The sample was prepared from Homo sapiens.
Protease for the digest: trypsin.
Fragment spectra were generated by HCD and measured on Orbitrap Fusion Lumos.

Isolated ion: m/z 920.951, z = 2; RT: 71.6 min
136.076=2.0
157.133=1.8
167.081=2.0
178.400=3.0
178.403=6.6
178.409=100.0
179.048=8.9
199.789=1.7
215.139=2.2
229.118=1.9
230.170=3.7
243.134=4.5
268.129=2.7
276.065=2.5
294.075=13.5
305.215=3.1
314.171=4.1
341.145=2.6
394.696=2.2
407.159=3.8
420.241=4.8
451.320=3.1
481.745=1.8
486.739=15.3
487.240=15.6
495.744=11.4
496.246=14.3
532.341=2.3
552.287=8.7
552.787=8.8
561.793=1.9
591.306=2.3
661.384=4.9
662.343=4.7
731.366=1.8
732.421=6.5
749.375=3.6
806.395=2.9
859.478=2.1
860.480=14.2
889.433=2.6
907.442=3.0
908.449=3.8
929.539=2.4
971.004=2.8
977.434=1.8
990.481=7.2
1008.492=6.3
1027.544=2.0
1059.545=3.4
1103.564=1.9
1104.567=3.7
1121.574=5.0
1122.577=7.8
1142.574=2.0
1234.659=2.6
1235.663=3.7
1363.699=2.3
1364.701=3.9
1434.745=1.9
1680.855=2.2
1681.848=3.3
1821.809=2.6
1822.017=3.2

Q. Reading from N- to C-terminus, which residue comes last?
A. The residue is cysteine (C).

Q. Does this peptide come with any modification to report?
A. Modified: yes (a TMTpro tag on the N-terminus and carbamidomethylation on C15).

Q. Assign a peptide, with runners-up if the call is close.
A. (+304.21)-DGNASGTTLLEALDC(+57.02) - high

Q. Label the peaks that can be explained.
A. 179.05 -> y1, 294.08 -> y2, 407.16 -> y3, 420.24 -> b1, 591.31 -> b3, 662.34 -> b4, 749.38 -> b5, 806.40 -> b6, 907.44 -> b7, 1008.49 -> b8, 1121.57 -> b9, 1234.66 -> b10, 1363.70 -> b11, 1434.75 -> b12, 276.07 -> y2-H2O, 731.37 -> b5-H2O, 889.43 -> b7-H2O, 990.48 -> b8-H2O, 1103.56 -> b9-H2O, 314.17 -> int LEA, 305.22 -> cleaved tag, 1235.66 -> b10 M+1

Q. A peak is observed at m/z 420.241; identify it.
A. Peak m/z 420.241 -> b1: the first residue (D), charge 1+.

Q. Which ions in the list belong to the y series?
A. y1, y2 and y3.

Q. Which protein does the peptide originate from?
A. Elongation factor 1-alpha 1 (EEF1A1, P68104), residues 220 to 234 (other genes whose proteins hold it: 1).

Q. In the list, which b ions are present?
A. b1, b3, b4, b5, b6, b7, b8, b9, b10, b11 and b12.